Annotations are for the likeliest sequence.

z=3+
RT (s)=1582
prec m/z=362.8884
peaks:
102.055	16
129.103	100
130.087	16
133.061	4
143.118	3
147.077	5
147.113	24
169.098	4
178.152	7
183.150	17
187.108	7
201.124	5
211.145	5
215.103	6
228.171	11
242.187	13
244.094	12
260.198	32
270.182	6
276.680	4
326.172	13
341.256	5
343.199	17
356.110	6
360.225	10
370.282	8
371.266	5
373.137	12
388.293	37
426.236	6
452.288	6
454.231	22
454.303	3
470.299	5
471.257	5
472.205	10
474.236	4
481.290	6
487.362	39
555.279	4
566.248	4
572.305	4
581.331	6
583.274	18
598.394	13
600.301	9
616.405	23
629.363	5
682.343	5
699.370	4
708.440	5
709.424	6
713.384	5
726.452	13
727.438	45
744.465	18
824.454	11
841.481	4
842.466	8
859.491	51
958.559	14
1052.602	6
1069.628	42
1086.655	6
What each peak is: 147.113 (y1), 260.198 (y2), 388.293 (y3), 487.362 (y4), 616.405 (y5), 744.465 (y6), 859.491 (y7), 958.559 (y8), 228.171 (b2), 343.199 (b3), 471.257 (b4), 600.301 (b5), 699.370 (b6), 129.103 (y1-H2O), 130.087 (y1-NH3), 242.187 (y2-H2O), 370.282 (y3-H2O), 371.266 (y3-NH3), 598.394 (y5-H2O), 726.452 (y6-H2O), 727.438 (y6-NH3), 841.481 (y7-H2O), 842.466 (y7-NH3), 211.145 (b2-NH3), 326.172 (b3-NH3), 454.231 (b4-NH3), 583.274 (b5-NH3), 682.343 (b6-NH3), 572.305 (a5), 1086.655 (p), 187.108 (internal-VD-CO), 215.103 (internal-VD), 244.094 (internal-DQ), 341.256 (internal-VKL), 373.137 (internal-DQE), 470.299 (internal-EVKL), 472.205 (internal-VDQE), 102.055 (Imm-E)
Peptide candidates:
1. KVDQEVKLK, very strong
PTMs: none; Chemical formula: C48H87N13O15; Share of listed intensity explained: 77%; Bond coverage: 8 of 8; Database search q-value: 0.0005; Source protein: Proteasome activator complex subunit 3 (PSME3, P61289); Position in protein: 6-14; Species: Homo sapiens; Measured neutral mass: 1085.643 Da; Stretches of unproven order: none

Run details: The specimen is from Homo sapiens. Experimental condition: strain: ECN90 beta-cell line; material: pancreatic beta cells; treatment: interferon-alpha; fraction: odd HPLC fractions pool. The peptides went into the measurement without being digested by a protease. MS/MS acquired on Q Exactive HF.